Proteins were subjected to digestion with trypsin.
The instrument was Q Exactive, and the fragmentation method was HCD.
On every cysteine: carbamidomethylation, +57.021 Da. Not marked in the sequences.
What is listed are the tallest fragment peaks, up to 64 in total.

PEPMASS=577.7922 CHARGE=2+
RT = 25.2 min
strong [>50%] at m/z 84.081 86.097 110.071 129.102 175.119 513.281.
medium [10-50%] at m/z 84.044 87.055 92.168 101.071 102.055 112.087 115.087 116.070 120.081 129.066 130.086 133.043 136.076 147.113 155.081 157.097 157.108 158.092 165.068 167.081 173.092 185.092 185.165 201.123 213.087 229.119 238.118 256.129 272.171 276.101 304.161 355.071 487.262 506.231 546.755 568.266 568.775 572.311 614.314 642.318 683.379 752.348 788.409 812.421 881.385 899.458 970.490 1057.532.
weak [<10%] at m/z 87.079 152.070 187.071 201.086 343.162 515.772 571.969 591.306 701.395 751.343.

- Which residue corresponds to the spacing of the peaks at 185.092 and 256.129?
  The two peaks differ by 71.037; this matches alanine (A), residue mass 71.037.

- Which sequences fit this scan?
  PSASEGLPPGSR (0.99)

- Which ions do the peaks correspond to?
  513.281 [y(5)], 86.097 [imm(L/I)], 175.119 [y(1)], 683.379 [y(7)], 185.092 [b(2)], 238.118 [b(3)-H2O], 84.044 [imm(E-H2O)], 970.490 [y(10)], 899.458 [y(9)], 102.055 [imm(E)], 157.097 [a(2)], 1057.532 [y(11)], 812.421 [y(8)], 256.129 [b(3)], 112.087 [imm(R-NH3)], 167.081 [b(2)-H2O], 157.108 [y(1)-H2O], 158.092 [y(1)-NH3], 642.318 [b(7)], 614.314 [a(7)], 343.162 [b(4)]

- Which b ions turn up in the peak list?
  b2, b3, b4 and b7.